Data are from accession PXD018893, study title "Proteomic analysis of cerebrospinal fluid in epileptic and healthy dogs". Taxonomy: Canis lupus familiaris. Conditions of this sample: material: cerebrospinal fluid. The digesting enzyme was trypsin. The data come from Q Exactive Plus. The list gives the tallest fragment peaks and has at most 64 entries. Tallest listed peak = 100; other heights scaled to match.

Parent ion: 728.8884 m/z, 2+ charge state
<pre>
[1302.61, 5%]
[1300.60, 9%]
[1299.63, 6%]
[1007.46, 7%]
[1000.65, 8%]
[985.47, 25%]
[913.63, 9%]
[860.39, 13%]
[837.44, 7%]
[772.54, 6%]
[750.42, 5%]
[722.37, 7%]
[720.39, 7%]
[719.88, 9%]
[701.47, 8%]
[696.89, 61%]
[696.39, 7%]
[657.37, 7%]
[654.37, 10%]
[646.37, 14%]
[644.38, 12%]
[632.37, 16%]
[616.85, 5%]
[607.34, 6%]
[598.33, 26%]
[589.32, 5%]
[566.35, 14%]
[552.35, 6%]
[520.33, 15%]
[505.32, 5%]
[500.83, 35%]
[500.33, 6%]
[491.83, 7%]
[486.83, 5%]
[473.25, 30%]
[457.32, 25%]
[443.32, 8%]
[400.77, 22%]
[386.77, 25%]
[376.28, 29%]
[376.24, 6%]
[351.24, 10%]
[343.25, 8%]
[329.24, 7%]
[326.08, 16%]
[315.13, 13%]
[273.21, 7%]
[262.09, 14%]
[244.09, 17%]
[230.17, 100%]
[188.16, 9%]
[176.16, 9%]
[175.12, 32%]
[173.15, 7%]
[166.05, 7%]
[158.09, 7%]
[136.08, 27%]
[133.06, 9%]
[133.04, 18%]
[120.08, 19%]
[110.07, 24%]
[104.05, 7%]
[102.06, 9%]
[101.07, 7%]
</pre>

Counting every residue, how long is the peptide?
8 amino acid residues.

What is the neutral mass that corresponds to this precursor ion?
Subtract 1.00728 from the m/z and multiply the result by 2: 1455.762 Da.

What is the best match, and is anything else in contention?
(+229.16)-K(+229.16)NVLSMC(+57.02)M(+15.99)
Reliability: 98%
Other contenders: -

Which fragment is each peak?
166.05 -> y1, 326.08 -> y2, 701.47 -> b2, 913.63 -> b4, 457.32 -> b4^2+, 1000.65 -> b5, 500.83 -> b5^2+, 566.35 -> b6^2+, 646.37 -> b7^2+, 102.06 -> y1-CH4SO, 262.09 -> y2-CH4SO, 491.83 -> b5-H2O^2+, 772.54 -> a3, 696.89 -> prec-CH4SO^2+, 719.88 -> prec-H2O^2+, 104.05 -> imm M, 133.04 -> imm C(cam), 230.17 -> intact tag

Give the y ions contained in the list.
y1 and y2.

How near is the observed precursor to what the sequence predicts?
Taking 728.8900 as the calculated m/z, the error equals -2.1 ppm.

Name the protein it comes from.
Prostaglandin-H2 D-isomerase (PTGDS, Q9XS65), residues 59 to 66 (not unique: other genes encoding it, 5).

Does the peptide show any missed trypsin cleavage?
1 skipped, after K1.